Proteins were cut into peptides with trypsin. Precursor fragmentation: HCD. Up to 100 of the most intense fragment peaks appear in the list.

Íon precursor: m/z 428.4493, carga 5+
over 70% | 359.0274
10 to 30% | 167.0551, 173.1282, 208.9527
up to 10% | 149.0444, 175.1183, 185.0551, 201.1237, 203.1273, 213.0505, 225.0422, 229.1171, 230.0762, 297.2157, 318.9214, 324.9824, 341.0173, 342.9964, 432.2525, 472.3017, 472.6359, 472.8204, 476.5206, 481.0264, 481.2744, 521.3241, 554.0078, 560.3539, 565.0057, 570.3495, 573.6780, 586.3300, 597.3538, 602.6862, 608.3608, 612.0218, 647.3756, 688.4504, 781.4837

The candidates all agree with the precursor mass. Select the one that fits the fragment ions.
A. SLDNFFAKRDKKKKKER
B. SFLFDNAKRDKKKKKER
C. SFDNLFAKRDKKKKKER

Choice A (SLDNFFAKRDKKKKKER). Series b and y, matched ions: 11 for A, 6 for B and 8 for C.

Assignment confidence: very high, 99%
Annotated peaks: a(2) (173.1282), y(1) (175.1183), b(2) (201.1237), y(3) (432.2525), y(11)(3+) (472.3017), y(11)(3+) M+1 (472.6359), y(7)(2+) (472.8204), y(12)(3+) (521.3241), y(4) (560.3539), y(13)(3+) (570.3495), y(14)(3+) (608.3608), y(5) (688.4504), y(12)(2+) (781.4837)